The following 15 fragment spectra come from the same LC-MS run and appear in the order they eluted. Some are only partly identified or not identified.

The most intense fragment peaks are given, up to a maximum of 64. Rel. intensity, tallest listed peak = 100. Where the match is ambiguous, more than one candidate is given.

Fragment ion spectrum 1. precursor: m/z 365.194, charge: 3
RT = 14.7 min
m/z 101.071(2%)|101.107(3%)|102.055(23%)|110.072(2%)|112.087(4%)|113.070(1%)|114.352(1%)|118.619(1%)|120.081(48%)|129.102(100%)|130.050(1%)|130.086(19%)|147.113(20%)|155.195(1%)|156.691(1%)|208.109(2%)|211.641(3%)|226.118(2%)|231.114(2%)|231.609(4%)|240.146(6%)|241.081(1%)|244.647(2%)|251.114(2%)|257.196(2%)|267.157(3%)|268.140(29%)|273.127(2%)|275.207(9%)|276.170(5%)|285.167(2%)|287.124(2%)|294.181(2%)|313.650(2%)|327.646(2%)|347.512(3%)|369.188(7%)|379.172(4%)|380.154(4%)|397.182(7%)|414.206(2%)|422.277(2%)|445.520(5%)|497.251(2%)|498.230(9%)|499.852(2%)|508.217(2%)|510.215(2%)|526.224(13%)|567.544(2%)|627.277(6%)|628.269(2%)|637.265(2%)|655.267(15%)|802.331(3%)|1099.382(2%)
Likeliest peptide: QREEEFKK (fairly confident)
Observed mass: 1092.560 Da
Labelled peaks:
  147.113 y1+
  275.207 y2+
  422.277 y3+
  211.641 y3++
  285.167 b2+
  414.206 b3+
  129.102 y1-H2O+
  130.086 y1-NH3+
  257.196 y2-H2O+
  267.157 b2-H2O+
  268.140 b2-NH3+
  397.182 b3-NH3+
  526.224 b4-NH3+
  655.267 b5-NH3+
  327.646 b5-H2O++
  802.331 b6-NH3+
  101.071 a1+
  276.170 int FK
  101.107 K immonium
  102.055 E immonium
  112.087 R-NH3 immonium
  120.081 F immonium

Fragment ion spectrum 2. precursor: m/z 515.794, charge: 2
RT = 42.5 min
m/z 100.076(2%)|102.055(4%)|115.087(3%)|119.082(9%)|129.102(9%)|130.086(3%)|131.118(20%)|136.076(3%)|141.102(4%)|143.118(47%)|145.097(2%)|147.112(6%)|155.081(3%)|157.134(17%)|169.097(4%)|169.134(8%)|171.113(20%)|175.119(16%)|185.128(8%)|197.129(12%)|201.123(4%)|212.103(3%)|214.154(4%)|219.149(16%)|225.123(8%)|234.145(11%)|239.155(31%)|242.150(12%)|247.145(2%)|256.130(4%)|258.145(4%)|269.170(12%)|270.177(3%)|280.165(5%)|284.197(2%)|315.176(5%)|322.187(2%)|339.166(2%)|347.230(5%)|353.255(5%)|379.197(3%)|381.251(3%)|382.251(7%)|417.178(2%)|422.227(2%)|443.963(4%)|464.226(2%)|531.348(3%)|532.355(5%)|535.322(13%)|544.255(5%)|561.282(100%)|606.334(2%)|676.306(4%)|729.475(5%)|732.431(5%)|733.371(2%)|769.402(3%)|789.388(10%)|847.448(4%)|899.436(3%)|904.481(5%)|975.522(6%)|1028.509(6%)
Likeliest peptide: ALLTLDEQK (fairly confident)
Observed mass: 1029.573 Da
Labelled peaks:
  147.112 y1+
  733.371 y6+
  185.128 b2+
  129.102 y1-H2O+
  130.086 y1-NH3+
  258.145 y2-NH3+
  381.251 b4-H2O+
  157.134 a2+
  102.055 E immonium
Apparently also in the isolation window: IQLDPASMR [z=2] - y1+ 175.119, b2+ 242.150, y4+ 464.226, y5+ 561.282, y6+ 676.306, y7+ 789.388

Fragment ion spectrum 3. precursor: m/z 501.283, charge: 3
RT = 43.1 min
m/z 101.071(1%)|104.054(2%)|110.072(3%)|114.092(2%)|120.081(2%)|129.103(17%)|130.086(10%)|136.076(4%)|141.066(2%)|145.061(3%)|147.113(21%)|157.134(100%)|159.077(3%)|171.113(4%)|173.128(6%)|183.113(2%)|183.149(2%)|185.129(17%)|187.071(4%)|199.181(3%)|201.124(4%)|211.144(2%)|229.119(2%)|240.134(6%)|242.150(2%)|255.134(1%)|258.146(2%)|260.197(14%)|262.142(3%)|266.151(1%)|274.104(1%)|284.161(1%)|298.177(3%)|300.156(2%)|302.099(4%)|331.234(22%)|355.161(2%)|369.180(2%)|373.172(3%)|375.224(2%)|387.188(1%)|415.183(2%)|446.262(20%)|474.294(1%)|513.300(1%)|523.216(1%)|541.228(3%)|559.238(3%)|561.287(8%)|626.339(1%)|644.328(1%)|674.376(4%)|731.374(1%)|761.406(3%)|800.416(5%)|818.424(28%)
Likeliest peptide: KPLSSMSPTVVLDK (fairly confident)
Observed mass: 1500.827 Da
Labelled peaks:
  147.113 y1+
  262.142 y2+
  375.224 y3+
  474.294 y4+
  513.300 b5+
  731.374 b7+
  129.103 y1-H2O+
  130.086 y1-NH3+
  626.339 b6-H2O+
  104.054 M immonium

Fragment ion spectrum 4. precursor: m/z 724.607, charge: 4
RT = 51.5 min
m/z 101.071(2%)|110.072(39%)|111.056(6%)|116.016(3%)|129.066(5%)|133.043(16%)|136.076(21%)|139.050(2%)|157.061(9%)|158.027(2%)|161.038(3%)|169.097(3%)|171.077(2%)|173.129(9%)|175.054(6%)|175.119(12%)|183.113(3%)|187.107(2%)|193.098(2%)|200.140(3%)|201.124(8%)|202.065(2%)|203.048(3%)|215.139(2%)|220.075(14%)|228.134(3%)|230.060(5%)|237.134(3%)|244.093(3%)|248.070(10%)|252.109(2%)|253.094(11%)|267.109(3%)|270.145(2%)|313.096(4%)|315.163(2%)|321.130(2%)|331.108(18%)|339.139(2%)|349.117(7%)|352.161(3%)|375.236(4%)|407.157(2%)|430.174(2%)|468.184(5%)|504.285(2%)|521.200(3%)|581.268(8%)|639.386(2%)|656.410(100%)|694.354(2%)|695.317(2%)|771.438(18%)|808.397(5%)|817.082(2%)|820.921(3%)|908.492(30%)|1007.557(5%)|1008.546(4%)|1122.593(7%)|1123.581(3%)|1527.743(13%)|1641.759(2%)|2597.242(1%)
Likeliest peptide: C(+57.02)STVLSNHELNLGGYQDVHDPAITVR (fairly confident)
Observed mass: 2894.399 Da
Labelled peaks:
  175.119 y1+
  375.236 y3+
  656.410 y6+
  771.438 y7+
  908.492 y8+
  1007.557 y9+
  504.285 y9++
  1122.593 y10+
  1527.743 y14+
  820.921 y15++
  248.070 b2+
  349.117 b3+
  639.386 y6-NH3+
  230.060 b2-H2O+
  331.108 b3-H2O+
  430.174 b4-H2O+
  133.043 a1+
  220.075 a2+
  169.097 int PA
  173.129 int TV-CO
  183.113 int TV-H2O
  200.140 int LN-CO
  201.124 int TV
  215.139 int IT
  228.134 int LN
  237.134 int VH
  244.093 int QD
  252.109 int NH
  253.094 int HD
  267.109 int HE
  321.130 int SNH-H2O
  339.139 int SNH
  352.161 int DVH
  407.157 int YQD
  468.184 int SNHE
  101.071 Q immonium
  110.072 H immonium
  136.076 Y immonium

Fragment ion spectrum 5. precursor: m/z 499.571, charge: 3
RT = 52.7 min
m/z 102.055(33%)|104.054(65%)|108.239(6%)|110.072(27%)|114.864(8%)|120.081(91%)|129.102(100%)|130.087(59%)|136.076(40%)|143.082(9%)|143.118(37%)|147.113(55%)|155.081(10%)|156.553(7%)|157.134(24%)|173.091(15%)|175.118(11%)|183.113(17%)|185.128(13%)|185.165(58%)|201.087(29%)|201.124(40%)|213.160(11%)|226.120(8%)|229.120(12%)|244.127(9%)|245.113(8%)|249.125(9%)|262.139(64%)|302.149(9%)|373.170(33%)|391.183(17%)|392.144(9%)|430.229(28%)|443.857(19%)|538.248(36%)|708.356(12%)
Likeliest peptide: LAAEESGMGIFEDK (fairly confident)
Observed mass: 1495.691 Da
Labelled peaks:
  147.113 y1+
  262.139 y2+
  391.183 y3+
  538.248 y4+
  708.356 y6+
  185.128 b2+
  129.102 y1-H2O+
  130.087 y1-NH3+
  244.127 y2-H2O+
  245.113 y2-NH3+
  373.170 y3-H2O+
  157.134 a2+
  143.082 int AA
  173.091 int AE-CO
  201.087 int AE
  392.144 int FED
  102.055 E immonium
  104.054 M immonium
  120.081 F immonium

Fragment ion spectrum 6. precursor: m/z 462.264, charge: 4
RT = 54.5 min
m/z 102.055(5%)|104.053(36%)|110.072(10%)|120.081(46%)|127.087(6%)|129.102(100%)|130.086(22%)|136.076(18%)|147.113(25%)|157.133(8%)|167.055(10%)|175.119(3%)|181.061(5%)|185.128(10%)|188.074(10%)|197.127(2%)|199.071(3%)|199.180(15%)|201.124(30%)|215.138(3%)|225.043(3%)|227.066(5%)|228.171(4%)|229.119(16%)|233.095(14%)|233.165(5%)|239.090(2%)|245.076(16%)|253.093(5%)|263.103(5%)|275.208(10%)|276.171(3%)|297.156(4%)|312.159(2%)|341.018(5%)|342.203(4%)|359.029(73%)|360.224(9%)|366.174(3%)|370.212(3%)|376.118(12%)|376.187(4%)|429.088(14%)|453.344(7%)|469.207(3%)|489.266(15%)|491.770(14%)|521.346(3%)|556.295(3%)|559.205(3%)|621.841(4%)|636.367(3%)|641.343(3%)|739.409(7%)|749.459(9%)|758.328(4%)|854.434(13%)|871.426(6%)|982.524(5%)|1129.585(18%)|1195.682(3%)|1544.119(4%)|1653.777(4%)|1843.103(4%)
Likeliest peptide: IAKVDNDDLLIDFVKK (fairly confident)
Observed mass: 1845.027 Da
Labelled peaks:
  147.113 y1+
  275.208 y2+
  521.346 y4+
  636.367 y5+
  749.459 y6+
  185.128 b2+
  871.426 b8+
  129.102 y1-H2O+
  130.086 y1-NH3+
  157.133 a2+
  120.081 F immonium

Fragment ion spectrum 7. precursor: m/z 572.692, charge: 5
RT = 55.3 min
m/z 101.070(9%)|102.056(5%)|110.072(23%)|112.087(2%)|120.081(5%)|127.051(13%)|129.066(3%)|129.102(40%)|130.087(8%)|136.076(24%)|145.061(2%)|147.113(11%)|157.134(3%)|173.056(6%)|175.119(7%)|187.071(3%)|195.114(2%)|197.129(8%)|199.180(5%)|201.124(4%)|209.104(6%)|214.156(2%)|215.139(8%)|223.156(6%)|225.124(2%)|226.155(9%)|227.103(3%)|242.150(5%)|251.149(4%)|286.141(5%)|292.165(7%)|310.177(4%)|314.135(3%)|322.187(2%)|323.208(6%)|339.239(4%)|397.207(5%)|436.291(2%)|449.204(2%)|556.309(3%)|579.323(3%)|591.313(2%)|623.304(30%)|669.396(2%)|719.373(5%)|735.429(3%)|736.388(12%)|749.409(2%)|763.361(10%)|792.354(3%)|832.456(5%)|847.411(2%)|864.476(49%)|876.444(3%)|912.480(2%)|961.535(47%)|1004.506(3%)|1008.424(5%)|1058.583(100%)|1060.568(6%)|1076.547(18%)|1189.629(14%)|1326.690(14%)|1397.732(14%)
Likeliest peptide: ELLLREYDDTDVAHLPDERYQLR (fairly confident)
Observed mass: 2858.424 Da
Labelled peaks:
  175.119 y1+
  579.323 y4+
  735.429 y5+
  864.476 y6+
  1076.547 y8+
  1189.629 y9+
  1326.690 y10+
  1397.732 y11+
  225.124 b2-H2O+
  102.056 a1+
  215.139 a2+
  286.141 int DVA
  322.187 int AHL
  101.070 Q immonium
  110.072 H immonium
  112.087 R-NH3 immonium
  136.076 Y immonium

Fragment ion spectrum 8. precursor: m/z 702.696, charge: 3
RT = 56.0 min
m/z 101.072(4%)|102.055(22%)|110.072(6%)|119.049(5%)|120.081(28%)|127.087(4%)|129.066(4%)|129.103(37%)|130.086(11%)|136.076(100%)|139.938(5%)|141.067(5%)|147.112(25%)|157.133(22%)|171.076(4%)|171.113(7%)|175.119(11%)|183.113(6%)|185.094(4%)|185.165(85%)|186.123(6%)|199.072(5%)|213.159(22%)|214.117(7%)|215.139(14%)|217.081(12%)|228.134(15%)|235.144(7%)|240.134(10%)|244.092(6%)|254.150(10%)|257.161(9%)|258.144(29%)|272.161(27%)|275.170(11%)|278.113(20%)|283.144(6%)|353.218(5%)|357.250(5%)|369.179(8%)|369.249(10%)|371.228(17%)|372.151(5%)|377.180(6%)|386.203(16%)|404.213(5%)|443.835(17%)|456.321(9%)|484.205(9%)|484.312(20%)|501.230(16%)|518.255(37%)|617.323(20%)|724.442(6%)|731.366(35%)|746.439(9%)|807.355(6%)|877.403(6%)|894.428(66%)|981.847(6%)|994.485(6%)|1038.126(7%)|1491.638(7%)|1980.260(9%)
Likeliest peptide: VITGILNADSEVYNVNEQK (confident)
Observed mass: 2105.066 Da
Labelled peaks:
  147.112 y1+
  275.170 y2+
  404.213 y3+
  518.255 y4+
  617.323 y5+
  731.366 y6+
  894.428 y7+
  213.159 b2+
  371.228 b4+
  484.312 b5+
  129.103 y1-H2O+
  130.086 y1-NH3+
  257.161 y2-H2O+
  258.144 y2-NH3+
  386.203 y3-H2O+
  501.230 y4-NH3+
  877.403 y7-NH3+
  353.218 b4-H2O+
  185.165 a2+
  171.113 int GI
  186.123 int NV-CO
  199.072 int SE-H2O
  214.117 int NV
  215.139 int IT
  217.081 int SE
  228.134 int LN
  244.092 int NE
  254.150 int ITG-H2O
  272.161 int ITG
  278.113 int YN
  372.151 int NEQ
  377.180 int VYN
  101.072 Q immonium
  102.055 E immonium
  136.076 Y immonium

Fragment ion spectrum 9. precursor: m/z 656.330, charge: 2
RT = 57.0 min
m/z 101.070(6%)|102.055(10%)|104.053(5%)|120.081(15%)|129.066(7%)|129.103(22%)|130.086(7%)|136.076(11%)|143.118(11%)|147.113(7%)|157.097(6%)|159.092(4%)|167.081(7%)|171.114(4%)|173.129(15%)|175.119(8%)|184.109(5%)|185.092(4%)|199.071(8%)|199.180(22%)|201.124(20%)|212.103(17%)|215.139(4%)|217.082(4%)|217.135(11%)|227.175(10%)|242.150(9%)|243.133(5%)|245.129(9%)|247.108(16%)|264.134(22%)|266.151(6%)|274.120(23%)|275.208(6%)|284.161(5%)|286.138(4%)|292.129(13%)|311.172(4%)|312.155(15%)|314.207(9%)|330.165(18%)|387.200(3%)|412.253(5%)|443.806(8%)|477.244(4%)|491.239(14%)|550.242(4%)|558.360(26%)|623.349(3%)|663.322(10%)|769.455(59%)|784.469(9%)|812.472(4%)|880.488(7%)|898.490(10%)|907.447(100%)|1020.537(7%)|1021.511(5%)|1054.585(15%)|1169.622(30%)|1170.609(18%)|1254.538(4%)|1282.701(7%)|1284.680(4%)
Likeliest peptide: QYIPFLC(+57.02)GSAR (confident)
Observed mass: 1310.645 Da
Labelled peaks:
  175.119 y1+
  550.242 y5+
  663.322 y6+
  907.447 y8+
  1020.537 y9+
  292.129 b2+
  274.120 b2-H2O+
  387.200 b3-H2O+
  101.070 a1+
  264.134 a2+
  120.081 F immonium
  136.076 Y immonium

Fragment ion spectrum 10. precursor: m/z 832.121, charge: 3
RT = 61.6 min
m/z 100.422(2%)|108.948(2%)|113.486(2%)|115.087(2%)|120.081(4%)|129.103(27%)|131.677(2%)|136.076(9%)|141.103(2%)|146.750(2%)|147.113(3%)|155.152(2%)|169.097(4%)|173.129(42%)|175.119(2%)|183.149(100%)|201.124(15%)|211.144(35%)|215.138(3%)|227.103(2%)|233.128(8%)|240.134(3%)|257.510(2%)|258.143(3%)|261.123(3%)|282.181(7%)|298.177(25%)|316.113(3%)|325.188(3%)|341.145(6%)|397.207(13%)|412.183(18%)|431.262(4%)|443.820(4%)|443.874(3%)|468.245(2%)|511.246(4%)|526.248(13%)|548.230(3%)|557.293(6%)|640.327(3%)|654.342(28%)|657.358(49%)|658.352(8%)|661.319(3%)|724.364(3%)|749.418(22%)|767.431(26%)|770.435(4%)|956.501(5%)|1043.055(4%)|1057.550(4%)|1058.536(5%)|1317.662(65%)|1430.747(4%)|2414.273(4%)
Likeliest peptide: SLPIPLADEKIPYTGEIPENAVK (fairly confident)
Observed mass: 2493.341 Da
Labelled peaks:
  147.113 y1+
  431.262 y4+
  657.358 y6+
  770.435 y7+
  956.501 y9+
  1057.550 y10+
  1317.662 y12+
  1430.747 y13+
  201.124 b2+
  298.177 b3+
  129.103 y1-H2O+
  640.327 y6-NH3+
  173.129 a2+
  282.181 int PLA
  316.113 int ADE
  341.145 int PEN
  397.207 int PLAD
  412.183 int PENA
  526.248 int PLADE
  548.230 int PYTGE
  654.342 int PLADEK
  661.319 int PYTGEI
  136.076 Y immonium

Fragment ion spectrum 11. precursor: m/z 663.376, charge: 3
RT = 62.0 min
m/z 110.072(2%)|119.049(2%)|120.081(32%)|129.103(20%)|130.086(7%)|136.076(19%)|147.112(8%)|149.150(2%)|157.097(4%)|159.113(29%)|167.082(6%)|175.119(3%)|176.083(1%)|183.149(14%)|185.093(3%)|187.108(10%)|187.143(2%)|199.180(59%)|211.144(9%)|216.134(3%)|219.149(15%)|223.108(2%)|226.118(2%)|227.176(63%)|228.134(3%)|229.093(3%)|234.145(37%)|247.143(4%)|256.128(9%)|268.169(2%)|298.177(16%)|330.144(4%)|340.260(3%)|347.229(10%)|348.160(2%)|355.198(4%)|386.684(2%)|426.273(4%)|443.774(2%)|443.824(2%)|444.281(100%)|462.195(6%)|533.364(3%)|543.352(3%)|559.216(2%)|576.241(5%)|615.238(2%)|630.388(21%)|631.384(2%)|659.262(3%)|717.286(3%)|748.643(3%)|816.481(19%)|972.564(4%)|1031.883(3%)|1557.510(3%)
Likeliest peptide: ILLPSYNNTGVSVSVPLSK (confident)
Observed mass: 1987.106 Da
Labelled peaks:
  147.112 y1+
  234.145 y2+
  347.229 y3+
  444.281 y4+
  543.352 y5+
  630.388 y6+
  816.481 y8+
  972.564 y10+
  227.176 b2+
  340.260 b3+
  129.103 y1-H2O+
  130.086 y1-NH3+
  216.134 y2-H2O+
  426.273 y4-H2O+
  199.180 a2+
  157.097 int GV
  159.113 int VS-CO
  167.082 int PS-H2O
  183.149 int LP-CO
  185.093 int PS
  187.108 int VS
  211.144 int LP
  229.093 int NN
  298.177 int LPS
  330.144 int NNT
  462.195 int PSYN
  576.241 int PSYNN
  136.076 Y immonium

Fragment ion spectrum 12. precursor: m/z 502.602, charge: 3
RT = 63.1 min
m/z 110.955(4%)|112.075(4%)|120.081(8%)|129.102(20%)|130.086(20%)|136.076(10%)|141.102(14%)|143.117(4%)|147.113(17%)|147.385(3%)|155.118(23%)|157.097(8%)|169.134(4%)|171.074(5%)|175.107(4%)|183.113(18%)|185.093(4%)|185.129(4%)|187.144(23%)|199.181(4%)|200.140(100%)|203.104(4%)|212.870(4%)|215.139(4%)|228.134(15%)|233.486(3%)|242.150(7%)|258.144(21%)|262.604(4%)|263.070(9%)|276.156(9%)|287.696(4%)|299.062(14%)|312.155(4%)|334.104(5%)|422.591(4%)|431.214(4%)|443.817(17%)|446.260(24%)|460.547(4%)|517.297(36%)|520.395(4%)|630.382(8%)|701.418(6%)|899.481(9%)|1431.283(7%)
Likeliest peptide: NITTIDM(+15.99)ALAGLEK (confident)
Observed mass: 1504.784 Da
Labelled peaks:
  147.113 y1+
  276.156 y2+
  446.260 y4+
  517.297 y5+
  630.382 y6+
  701.418 y7+
  228.134 b2+
  129.102 y1-H2O+
  130.086 y1-NH3+
  258.144 y2-H2O+
  899.481 y9-CH4SO+
  312.155 b3-NH3+
  200.140 a2+
  175.107 int TT-CO
  185.093 int TT-H2O
  185.129 int AL
  187.144 int IT-CO
  203.104 int TT
  215.139 int IT
  242.150 int LAG
  263.070 int DM(+15.99)
  334.104 int DM(+15.99)A
  431.214 int TTID

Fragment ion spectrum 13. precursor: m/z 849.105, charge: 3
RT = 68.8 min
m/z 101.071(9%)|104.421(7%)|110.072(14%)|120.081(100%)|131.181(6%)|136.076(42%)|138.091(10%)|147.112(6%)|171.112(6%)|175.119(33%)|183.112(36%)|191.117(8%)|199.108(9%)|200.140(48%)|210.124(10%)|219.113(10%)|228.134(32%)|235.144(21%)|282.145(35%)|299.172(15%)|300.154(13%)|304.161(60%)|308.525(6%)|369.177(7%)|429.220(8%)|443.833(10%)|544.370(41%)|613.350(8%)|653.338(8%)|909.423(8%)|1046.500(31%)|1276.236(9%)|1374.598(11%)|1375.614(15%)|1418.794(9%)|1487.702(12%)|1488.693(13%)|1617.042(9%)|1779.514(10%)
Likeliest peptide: QVAFLSPTTILAEQHFETLDER (fairly confident)
Observed mass: 2544.293 Da
Labelled peaks:
  175.119 y1+
  304.161 y2+
  909.423 y7+
  1046.500 y8+
  1487.702 y12+
  228.134 b2+
  299.172 b3+
  210.124 b2-H2O+
  282.145 b3-NH3+
  429.220 b4-NH3+
  101.071 a1+
  200.140 a2+
  171.112 int VA
  191.117 int AF-CO
  199.108 int PT
  219.113 int AF
  300.154 int PTT
  110.072 H immonium
  120.081 F immonium

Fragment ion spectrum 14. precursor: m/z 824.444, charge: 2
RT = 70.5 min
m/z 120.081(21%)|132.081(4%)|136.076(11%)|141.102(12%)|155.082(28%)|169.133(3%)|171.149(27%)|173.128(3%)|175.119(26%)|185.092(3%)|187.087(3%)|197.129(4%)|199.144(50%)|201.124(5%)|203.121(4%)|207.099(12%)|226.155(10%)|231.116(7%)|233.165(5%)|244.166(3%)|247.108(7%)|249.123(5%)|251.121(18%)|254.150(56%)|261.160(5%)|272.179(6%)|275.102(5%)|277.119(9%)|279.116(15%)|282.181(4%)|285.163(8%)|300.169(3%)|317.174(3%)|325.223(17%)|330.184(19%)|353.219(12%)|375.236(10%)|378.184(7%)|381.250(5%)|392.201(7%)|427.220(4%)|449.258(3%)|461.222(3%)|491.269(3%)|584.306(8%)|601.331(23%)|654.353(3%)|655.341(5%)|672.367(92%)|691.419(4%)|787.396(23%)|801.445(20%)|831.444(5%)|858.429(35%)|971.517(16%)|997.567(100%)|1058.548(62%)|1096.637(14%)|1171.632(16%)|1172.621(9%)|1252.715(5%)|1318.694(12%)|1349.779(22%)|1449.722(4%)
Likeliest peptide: VVMFLSLADAPSIER (confident)
Observed mass: 1646.873 Da
Labelled peaks:
  175.119 y1+
  601.331 y5+
  672.367 y6+
  787.396 y7+
  858.429 y8+
  971.517 y9+
  1058.548 y10+
  1171.632 y11+
  1318.694 y12+
  199.144 b2+
  330.184 b3+
  584.306 y5-NH3+
  654.353 y6-H2O+
  655.341 y6-NH3+
  171.149 a2+
  173.128 int LS-CO
  185.092 int PS
  201.124 int LS
  203.121 int VM-CO
  231.116 int VM
  233.165 int FL-CO
  251.121 int MF-CO
  261.160 int FL
  279.116 int MF
  378.184 int VMF
  392.201 int MFL
  427.220 int PSIE
  491.269 int VMFL
  120.081 F immonium
Apparently also in the isolation window: LWPGVVPVPITDSIR [z=2] - b2+ 300.169, y3+ 375.236, y7+ 801.445, y9+ 997.567, y10+ 1096.637, y13+ 1349.779

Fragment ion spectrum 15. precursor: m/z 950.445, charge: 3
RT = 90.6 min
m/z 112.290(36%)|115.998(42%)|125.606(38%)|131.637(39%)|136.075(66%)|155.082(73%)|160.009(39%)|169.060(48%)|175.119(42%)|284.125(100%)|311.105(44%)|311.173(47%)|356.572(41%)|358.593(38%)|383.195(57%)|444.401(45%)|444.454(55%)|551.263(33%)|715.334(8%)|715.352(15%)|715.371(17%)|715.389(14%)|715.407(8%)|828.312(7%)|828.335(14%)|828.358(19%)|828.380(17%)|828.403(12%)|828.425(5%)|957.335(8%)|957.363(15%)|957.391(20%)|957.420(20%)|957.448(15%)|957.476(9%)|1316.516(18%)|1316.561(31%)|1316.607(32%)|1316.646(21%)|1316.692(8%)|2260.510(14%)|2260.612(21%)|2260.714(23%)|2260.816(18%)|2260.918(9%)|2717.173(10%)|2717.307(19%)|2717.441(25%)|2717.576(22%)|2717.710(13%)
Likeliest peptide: EGGLSSAIPGEVAGMLYM(+15.99)LENYGTMSR (tentative); or EGGLSSAIPGEVAGM(+15.99)LYMLENYGTMSR (doubtful)
Positional isomers that this scan does not fully resolve.
Observed mass: 2848.313 Da
Labelled peaks for the leading candidate:
  175.119 y1+
  551.263 y5+
  828.358 y7+
  957.420 y8+
  715.371 b8+
  1316.607 y11-CH4SO+
  169.060 b2-H2O+
  136.075 Y immonium

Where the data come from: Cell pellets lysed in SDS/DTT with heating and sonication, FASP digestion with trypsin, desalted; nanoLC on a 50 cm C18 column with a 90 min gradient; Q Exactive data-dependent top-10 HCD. The sample: material: cell pellet. Digestion enzyme: trypsin. Data acquired on Q Exactive.